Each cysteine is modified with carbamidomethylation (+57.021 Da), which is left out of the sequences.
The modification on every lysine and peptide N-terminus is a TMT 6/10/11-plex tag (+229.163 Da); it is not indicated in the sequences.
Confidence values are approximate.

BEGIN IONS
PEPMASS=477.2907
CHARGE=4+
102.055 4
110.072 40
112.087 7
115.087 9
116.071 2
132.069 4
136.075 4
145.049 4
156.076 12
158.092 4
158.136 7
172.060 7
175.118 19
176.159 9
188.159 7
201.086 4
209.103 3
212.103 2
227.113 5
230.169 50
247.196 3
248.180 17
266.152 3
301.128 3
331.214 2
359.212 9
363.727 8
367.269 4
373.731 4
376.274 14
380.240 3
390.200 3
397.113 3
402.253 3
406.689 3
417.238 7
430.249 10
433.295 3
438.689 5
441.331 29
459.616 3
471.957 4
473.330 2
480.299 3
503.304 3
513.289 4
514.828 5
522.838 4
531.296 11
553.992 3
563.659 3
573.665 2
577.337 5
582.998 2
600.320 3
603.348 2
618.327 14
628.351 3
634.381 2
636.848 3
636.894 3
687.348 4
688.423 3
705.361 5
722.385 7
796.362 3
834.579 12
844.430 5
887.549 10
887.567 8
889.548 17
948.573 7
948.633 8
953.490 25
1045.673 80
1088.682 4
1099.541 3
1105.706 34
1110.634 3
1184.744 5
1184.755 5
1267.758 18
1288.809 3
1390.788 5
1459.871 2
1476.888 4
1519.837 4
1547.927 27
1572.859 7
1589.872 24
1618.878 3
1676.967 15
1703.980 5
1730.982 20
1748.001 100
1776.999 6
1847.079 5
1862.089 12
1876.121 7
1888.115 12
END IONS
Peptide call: EATSSRPNTKK
Est. probability: 99%
Mods: only the fixed ones
Molecular formula: C73[13C]12H147N20[15N]3O25
Mass error: +4.4 ppm
Explained intensity: 31%
Backbone bonds with an ion: 9 of 10
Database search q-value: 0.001
From protein: VWFA domain-containing protein (NEMVEDRAFT_v1g207953, A7S7E3)
Protein's organism: Nematostella vectensis
Precursor neutral mass: 1905.134 Da
Order not shown by the fragments: P7-N8
Peak assignments: 1045.67: y5; 230.17: whole tag; 1547.93: y10; 376.27: y1; 618.33: b4; 834.58: y3; 531.30: b3; 430.25: b2; 359.21: b1; 112.09: imm R-NH3; 514.83: y5-NH3^2; 844.43: b6-NH3; 1184.76: y6-NH3; 705.36: b5; 367.27: y2^2; 1476.89: y9; 687.35: b5-H2O; 102.06: imm E; 513.29: b3-H2O; 402.25: a2; 600.32: b4-H2O; 688.42: y8^2; 503.30: a3; 1288.81: y7; 1459.87: y9-NH3; 331.21: a1

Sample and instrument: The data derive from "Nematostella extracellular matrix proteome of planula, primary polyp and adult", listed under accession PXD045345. The sample was obtained from Nematostella vectensis. Experimental condition: material: decellularized mesoglea (extracellular matrix). Cleavage enzyme: trypsin. The instrument was Q Exactive.